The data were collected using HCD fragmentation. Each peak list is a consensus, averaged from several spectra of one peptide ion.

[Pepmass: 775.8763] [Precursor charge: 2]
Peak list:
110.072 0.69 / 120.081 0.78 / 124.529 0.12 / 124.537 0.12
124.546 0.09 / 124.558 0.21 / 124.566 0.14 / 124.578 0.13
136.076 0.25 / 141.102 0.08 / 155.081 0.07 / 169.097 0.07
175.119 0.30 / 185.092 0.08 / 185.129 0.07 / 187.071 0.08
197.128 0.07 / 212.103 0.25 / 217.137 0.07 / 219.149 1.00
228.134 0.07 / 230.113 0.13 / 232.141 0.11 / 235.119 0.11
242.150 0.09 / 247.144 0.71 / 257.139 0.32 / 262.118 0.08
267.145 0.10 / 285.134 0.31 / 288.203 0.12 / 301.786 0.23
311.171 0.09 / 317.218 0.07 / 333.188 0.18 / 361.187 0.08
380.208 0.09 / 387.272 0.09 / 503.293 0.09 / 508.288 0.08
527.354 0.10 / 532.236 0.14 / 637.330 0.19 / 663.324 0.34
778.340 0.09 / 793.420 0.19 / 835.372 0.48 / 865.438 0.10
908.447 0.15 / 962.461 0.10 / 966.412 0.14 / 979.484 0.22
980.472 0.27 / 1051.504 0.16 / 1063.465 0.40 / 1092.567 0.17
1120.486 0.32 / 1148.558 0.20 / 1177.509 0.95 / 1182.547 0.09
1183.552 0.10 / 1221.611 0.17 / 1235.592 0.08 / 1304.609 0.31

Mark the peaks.
175.119: y1 +R
232.141: y2 +G
333.188: y3 +T
503.293: y5 +GL
663.324: y6 +C(+57.02)
835.372: y8 +GD
966.412: y9 +M
1063.465: y10 +P
532.236: y10++
1120.486: y11 +G
1177.509: y12 +G
1304.609: y13 +I(+14.02)
247.144: b2 +FV
219.149: a2
155.081: internal GP
185.129: internal I(+14.02)G
212.103: internal GGP
242.150: internal I(+14.02)GG
120.081: imm. F

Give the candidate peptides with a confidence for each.
FVI(+14.02)GGPMGDC(+57.02)GLTGR [near certain]